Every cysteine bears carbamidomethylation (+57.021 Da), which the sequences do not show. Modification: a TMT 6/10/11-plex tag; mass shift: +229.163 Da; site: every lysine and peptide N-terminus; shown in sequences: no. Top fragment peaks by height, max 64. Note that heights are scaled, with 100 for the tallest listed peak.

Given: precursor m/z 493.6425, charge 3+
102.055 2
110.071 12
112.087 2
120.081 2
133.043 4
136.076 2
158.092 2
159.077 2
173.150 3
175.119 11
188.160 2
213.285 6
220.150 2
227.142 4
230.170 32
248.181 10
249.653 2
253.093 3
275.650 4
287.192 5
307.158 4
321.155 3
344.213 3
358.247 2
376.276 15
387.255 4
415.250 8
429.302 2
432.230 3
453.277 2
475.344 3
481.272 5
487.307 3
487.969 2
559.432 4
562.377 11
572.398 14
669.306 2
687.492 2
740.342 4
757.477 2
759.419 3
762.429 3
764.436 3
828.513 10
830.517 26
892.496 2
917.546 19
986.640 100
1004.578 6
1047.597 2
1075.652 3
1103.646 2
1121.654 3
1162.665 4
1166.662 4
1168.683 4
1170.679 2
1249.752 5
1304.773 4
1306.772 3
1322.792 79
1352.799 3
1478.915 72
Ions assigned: 376.276 (y1 +K); 475.344 (y2 +V); 562.377 (y3 +S); 764.436 (y5 +SD); 892.496 (y6 +Q); 358.247 (b2 2+ +KQ); 917.546 (b4 +SD); 1004.578 (b5 +S); 1103.646 (b6 +V); 559.432 (a1); 687.492 (a2); 1075.652 (a6); 487.969 (prec-NH3 3+); 1478.915 (prec); 230.170 (intact tag)
Peptide call: KQSDSVK
Est. probability: 90%
Also possible: -
Mods: only the fixed ones
Error: -1.1 ppm
Explained intensity: 31%
Backbone bonds with an ion: 5 of 6
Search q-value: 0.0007
Source protein: Small EDRK-rich factor 2 (SERF2, P84101)
Protein positions: 17-23
Neutral mass: 1477.906 Da

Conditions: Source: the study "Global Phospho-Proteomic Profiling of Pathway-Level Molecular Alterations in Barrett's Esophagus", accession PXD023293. Species sampled: Homo sapiens. Experimental condition: material: esophageal biopsy; multiplexed: Barrett's esophagus, paired adjacent normal and non-Barrett's control biopsies. Digestion of the proteins employed trypsin. MS used: Q Exactive HF-X. These are deconvoluted peaks, so an ion of higher charge, the precursor included, can appear at its 1+ m/z.